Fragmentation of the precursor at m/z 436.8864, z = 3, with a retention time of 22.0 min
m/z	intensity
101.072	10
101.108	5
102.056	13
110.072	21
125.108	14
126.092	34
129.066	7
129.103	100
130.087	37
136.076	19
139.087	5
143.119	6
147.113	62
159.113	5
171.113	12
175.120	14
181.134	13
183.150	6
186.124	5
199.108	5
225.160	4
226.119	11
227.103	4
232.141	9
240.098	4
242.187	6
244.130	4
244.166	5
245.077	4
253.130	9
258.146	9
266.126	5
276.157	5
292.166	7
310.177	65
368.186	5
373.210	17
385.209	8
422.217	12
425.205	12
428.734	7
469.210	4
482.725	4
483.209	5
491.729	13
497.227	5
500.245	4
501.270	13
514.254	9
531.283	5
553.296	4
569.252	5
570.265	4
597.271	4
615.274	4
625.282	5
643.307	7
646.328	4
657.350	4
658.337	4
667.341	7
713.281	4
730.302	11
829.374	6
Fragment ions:
y1	147.11
y2	310.18
y3	425.21
y4	553.30
y5	667.34
b1	171.11
b3	385.21
b4	514.25
b8(2+)	500.25
y1-H2O	129.10
y1-NH3	130.09
y2-H2O	292.17
b3-NH3	368.19
b4-NH3	497.23
b5-NH3	625.28
b8-NH3(2+)	491.73
a1	143.12
a2	242.19
imm Q	101.07
imm K	101.11
imm E	102.06
imm Y	136.08
Sequence: [Acetyl]-KVDEQNKDYK, 0.90
Calculated monoisotopic mass: 1307.6357 Da
Cleavages seen: 8 of 9
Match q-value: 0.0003
Measured neutral mass: 1307.637 Da
Residues whose order the peaks leave open: V2-D3

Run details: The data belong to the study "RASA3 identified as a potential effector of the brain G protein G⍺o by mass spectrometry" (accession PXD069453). The specimen is from Mus musculus. Recorded for this sample: material: whole brain lysate immunoprecipitate; treatment: anti-Gαo IP, GTPγS; dose: 100 µM nucleotide; extract: gel plug in-gel tryptic digest. The protease used was trypsin. Which instrument? Q Exactive Plus.